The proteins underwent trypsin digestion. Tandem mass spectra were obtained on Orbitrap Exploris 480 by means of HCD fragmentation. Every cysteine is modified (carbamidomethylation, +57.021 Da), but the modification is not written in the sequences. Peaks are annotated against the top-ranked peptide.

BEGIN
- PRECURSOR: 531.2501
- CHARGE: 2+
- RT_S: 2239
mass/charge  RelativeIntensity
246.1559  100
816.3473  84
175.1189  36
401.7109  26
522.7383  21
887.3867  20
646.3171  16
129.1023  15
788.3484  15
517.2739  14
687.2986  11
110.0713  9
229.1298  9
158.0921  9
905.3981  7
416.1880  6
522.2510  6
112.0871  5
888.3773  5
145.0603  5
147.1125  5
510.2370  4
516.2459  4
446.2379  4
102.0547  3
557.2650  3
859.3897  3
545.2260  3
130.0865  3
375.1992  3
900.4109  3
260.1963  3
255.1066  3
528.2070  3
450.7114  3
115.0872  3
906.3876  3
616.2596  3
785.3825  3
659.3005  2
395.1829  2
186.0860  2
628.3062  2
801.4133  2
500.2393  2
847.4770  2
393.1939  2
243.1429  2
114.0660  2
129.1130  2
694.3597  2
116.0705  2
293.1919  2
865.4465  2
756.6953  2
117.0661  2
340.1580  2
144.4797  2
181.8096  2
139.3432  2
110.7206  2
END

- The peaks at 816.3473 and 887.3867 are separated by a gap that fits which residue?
  The residue mass of alanine (A) is 71.0371, which matches the gap of 71.0394.

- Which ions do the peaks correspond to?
  102.0547: immonium E | 112.0871: immonium R-NH3 | 117.0661: a2 | 129.1130: immonium R | 145.0603: b2 | 158.0921: y1-NH3 | 175.1189: y1 | 229.1298: y2-NH3 | 246.1559: y2 | 375.1992: y3 | 393.1939: y7-NH3++ | 401.7109: y7++ | 416.1880: b4 | 446.2379: y4 | 450.7114: y8-NH3++ | 500.2393: y5-NH3 | 517.2739: y5 | 522.2510: precursor-H2O++ | 522.7383: precursor-NH3++ | 528.2070: b5-NH3 | 545.2260: b5 | 616.2596: b6 | 628.3062: y6-H2O | 646.3171: y6 | 687.2986: b7 | 785.3825: y7-NH3 | 788.3484: a8 | 816.3473: b8 | 859.3897: a9 | 887.3867: b9 | 900.4109: y8-NH3

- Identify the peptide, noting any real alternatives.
  SGDREAAEAR 0.99

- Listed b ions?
  b2, b4, b5, b6, b7, b8 and b9.

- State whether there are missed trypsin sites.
  1 missed: after R4.